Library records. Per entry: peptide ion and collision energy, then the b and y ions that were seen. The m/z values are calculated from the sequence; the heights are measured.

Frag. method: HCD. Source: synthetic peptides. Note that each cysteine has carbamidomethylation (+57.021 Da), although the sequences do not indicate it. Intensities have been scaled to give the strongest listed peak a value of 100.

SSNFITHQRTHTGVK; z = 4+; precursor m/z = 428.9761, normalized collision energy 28
147.113 | 12 [y1]
175.071 | 23 [b2]
246.181 | 2 [y2]
289.114 | 2 [b3]
303.203 | 4 [y3]
355.197 | 6 [y9^3+]
388.879 | 14 [y10^3+]
399.733 | 3 [y7^2+]
404.250 | 6 [y4]
426.574 | 12 [y11^3+]
436.183 | 2 [b4]
463.762 | 12 [y8^2+]
475.597 | 31 [y12^3+]
513.611 | 22 [y13^3+]
522.931 | 1 [b14^3+]
532.291 | 28 [y9^2+]
536.270 | 1 [b9^2+]
541.309 | 1 [y5]
542.622 | 22 [y14^3+]
549.267 | 3 [b5]
582.815 | 100 [y10^2+]
586.794 | 3 [b10^2+]
639.357 | 87 [y11^2+]
712.891 | 36 [y12^2+]
798.458 | 1 [y7]
926.517 | 2 [y8]

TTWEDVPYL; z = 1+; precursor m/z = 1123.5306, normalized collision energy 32
203.103 | 7 [b2]
295.165 | 32 [y2]
389.182 | 15 [b3]
392.218 | 100 [y3]
491.286 | 10 [y4]
518.225 | 20 [b4]
633.251 | 58 [b5]
732.320 | 12 [b6]

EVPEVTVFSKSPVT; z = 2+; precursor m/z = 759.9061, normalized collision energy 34
120.066 | 10 [y1]
219.134 | 5 [y2]
229.118 | 17 [b2]
316.187 | 43 [y3]
326.171 | 100 [b3]
403.219 | 22 [y4]
455.214 | 8 [b4]
531.314 | 16 [y5]
554.282 | 3 [b5]
618.346 | 18 [y6]
645.851 | 8 [y12^2+]
655.330 | 5 [b6]
765.414 | 23 [y7]
864.483 | 8 [y8]
965.530 | 11 [y9]
1064.599 | 7 [y10]
1193.641 | 3 [y11]
1203.626 | 3 [b11]
1290.694 | 4 [y12]

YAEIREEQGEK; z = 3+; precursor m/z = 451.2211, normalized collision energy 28
147.113 | 4 [y1]
235.108 | 8 [b2]
333.177 | 2 [y3]
438.215 | 2 [y7^2+]
461.235 | 2 [y4]
494.757 | 19 [y8^2+]
559.278 | 62 [y9^2+]
594.796 | 100 [y10^2+]

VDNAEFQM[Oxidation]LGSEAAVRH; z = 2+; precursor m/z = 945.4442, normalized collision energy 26
156.077 | 41 [y1]
215.103 | 5 [b2]
312.178 | 50 [y2]
329.146 | 24 [b3]
400.183 | 21 [b4]
411.246 | 21 [y3]
482.283 | 28 [y4]
529.225 | 27 [b5]
543.772 | 3 [y10^2+]
553.320 | 31 [y5]
607.801 | 3 [y11^2+]
676.294 | 15 [b6]
681.335 | 26 [y12^2+]
682.363 | 12 [y6]
745.856 | 19 [y13^2+]
769.395 | 21 [y7]
781.375 | 19 [y14^2+]
804.352 | 14 [b7]
826.417 | 100 [y8]
838.396 | 53 [y15^2+]
867.909 | 14 [b16^2+]
895.910 | 20 [y16^2+]
939.501 | 56 [y9]
951.388 | 16 [b8]
1064.472 | 12 [b9]
1086.536 | 42 [y10]
1121.493 | 4 [b10]
1214.595 | 41 [y11]
1337.568 | 2 [b12]
1361.663 | 42 [y12]
1408.605 | 3 [b13]
1479.642 | 5 [b14]
1490.706 | 12 [y13]
1578.710 | 4 [b15]
1734.812 | 7 [b16]

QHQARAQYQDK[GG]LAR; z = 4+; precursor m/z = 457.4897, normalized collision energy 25
175.119 | 16 [y1]
180.124 | 3 [y3^2+]
246.156 | 64 [y2]
266.125 | 3 [b2]
301.193 | 16 [y4^2+]
328.498 | 2 [b8^3+]
346.683 | 2 [b6^2+]
358.706 | 9 [y5^2+]
359.240 | 100 [y3]
394.183 | 1 [b3]
410.712 | 9 [b7^2+]
465.220 | 6 [b4]
490.240 | 2 [b11^3+]
492.244 | 21 [b8^2+]
504.267 | 2 [y7^2+]
521.278 | 8 [y12^3+]
556.273 | 6 [b9^2+]
566.964 | 19 [y13^3+]
601.378 | 12 [y4]
613.787 | 29 [b10^2+]
716.405 | 24 [y5]

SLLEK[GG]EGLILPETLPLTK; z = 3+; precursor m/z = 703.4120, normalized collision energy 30
147.113 | 2 [y1]
201.123 | 11 [b2]
248.160 | 4 [y2]
314.207 | 3 [b3]
443.250 | 2 [b4]
449.766 | 63 [y8^2+]
458.297 | 27 [y4]
492.772 | 3 [b8^2+]
506.308 | 9 [y9^2+]
549.314 | 3 [b9^2+]
571.381 | 3 [y5]
672.429 | 12 [y6]
685.388 | 3 [b5]
801.472 | 8 [y7]
814.430 | 3 [b6]
833.493 | 2 [y14^2+]
871.452 | 2 [b7]
898.524 | 100 [y8]
954.556 | 2 [y16^2+]
984.536 | 22 [b8]
1011.608 | 12 [y9]
1097.620 | 25 [b9]
1124.693 | 2 [y10]
1210.704 | 7 [b10]
1294.798 | 1 [y12]

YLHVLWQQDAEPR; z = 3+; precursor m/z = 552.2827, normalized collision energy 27
175.119 | 3 [y1]
236.629 | 1 [y4^2+]
272.172 | 62 [y2]
277.155 | 2 [b2]
294.143 | 1 [y5^2+]
358.172 | 7 [y6^2+]
401.214 | 15 [y3]
406.726 | 37 [b6^2+]
414.214 | 23 [b3]
422.201 | 4 [y7^2+]
470.756 | 30 [b7^2+]
472.251 | 54 [y4]
513.282 | 29 [b4]
515.241 | 3 [y8^2+]
534.785 | 7 [b8^2+]
587.278 | 100 [y5]
592.298 | 5 [b9^2+]
626.366 | 56 [b5]
689.847 | 2 [y11^2+]
715.337 | 78 [y6]
812.445 | 33 [b6]
843.396 | 6 [y7]
940.504 | 16 [b7]

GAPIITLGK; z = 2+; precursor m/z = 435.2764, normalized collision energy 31
129.066 | 9 [b2]
147.113 | 7 [y1]
204.134 | 21 [y2]
226.119 | 3 [b3]
317.218 | 21 [y3]
371.247 | 88 [y7^2+]
418.266 | 32 [y4]
531.350 | 100 [y5]
644.434 | 44 [y6]
741.487 | 20 [y7]